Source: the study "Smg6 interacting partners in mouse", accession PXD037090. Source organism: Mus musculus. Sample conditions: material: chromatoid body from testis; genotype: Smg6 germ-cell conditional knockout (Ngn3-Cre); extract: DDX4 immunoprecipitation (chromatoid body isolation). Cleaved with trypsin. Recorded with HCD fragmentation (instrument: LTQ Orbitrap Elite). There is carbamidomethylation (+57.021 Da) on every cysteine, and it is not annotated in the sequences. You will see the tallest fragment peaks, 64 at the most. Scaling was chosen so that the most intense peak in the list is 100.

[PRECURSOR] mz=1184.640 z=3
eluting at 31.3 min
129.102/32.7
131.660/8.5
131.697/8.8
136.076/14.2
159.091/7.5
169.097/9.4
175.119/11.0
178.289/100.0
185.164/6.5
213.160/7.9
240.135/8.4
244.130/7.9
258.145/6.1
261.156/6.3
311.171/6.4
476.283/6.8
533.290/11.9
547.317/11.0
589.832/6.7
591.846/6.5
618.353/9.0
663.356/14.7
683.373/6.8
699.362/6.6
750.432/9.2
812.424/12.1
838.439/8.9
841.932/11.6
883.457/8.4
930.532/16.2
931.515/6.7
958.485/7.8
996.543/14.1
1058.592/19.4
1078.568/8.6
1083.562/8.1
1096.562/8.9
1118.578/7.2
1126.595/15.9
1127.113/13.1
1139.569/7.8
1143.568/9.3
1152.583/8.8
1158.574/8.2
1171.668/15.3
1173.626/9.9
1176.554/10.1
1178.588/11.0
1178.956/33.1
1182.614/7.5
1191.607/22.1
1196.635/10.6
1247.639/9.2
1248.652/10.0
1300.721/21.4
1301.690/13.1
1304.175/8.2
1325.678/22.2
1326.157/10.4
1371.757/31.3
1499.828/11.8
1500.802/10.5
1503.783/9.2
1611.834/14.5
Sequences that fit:
1. RLEGQVEALSLEASQALQEKAELQAQLAALSTR [0.99]
Formula: C151H259N45O53 | Theoretical neutral mass: 3550.8955 Da | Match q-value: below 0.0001 | From protein: Golgin subfamily A member 3 (Golga3, P55937) | Organism: Mus musculus | Measured neutral mass: 3550.898 Da | Order taken from the database: R1-V6, L11-E12, S14-Q15, L17-E19, A25-L27, L30-T32
Fragment matches:
129.102/32.7 "?"
131.660/8.5 "?"
131.697/8.8 "?"
136.076/14.2 "?"
159.091/7.5 "?"
169.097/9.4 "?"
175.119/11.0 "y1"
178.289/100.0 "?"
185.164/6.5 "?"
213.160/7.9 "?"
240.135/8.4 "EK-H2O internal"
244.130/7.9 "?"
258.145/6.1 "EK internal"
261.156/6.3 "?"
311.171/6.4 "?"
476.283/6.8 "y4"
533.290/11.9 "b10-H2O^2"
547.317/11.0 "y5"
589.832/6.7 "b11-H2O^2"
591.846/6.5 "?"
618.353/9.0 "y6"
663.356/14.7 "b12^2"
683.373/6.8 "b6"
699.362/6.6 "?"
750.432/9.2 "y14^2"
812.424/12.1 "b7"
838.439/8.9 "?"
841.932/11.6 "b16^2"
883.457/8.4 "b8"
930.532/16.2 "y9"
931.515/6.7 "?"
958.485/7.8 "?"
996.543/14.1 "b9"
1058.592/19.4 "y10"
1078.568/8.6 "y20^2"
1083.562/8.1 "b10"
1096.562/8.9 "?"
1118.578/7.2 "?"
1126.595/15.9 "b21^2"
1127.113/13.1 "?"
1139.569/7.8 "?"
1143.568/9.3 "?"
1152.583/8.8 "?"
1158.574/8.2 "?"
1171.668/15.3 "y11"
1173.626/9.9 "?"
1176.554/10.1 "?"
1178.588/11.0 "?"
1178.956/33.1 "p-NH3^3"
1182.614/7.5 "b22-NH3^2"
1191.607/22.1 "?"
1196.635/10.6 "?"
1247.639/9.2 "b23^2"
1248.652/10.0 "?"
1300.721/21.4 "y12"
1301.690/13.1 "?"
1304.175/8.2 "?"
1325.678/22.2 "?"
1326.157/10.4 "?"
1371.757/31.3 "y13"
1499.828/11.8 "y14"
1500.802/10.5 "?"
1503.783/9.2 "?"
1611.834/14.5 "b15"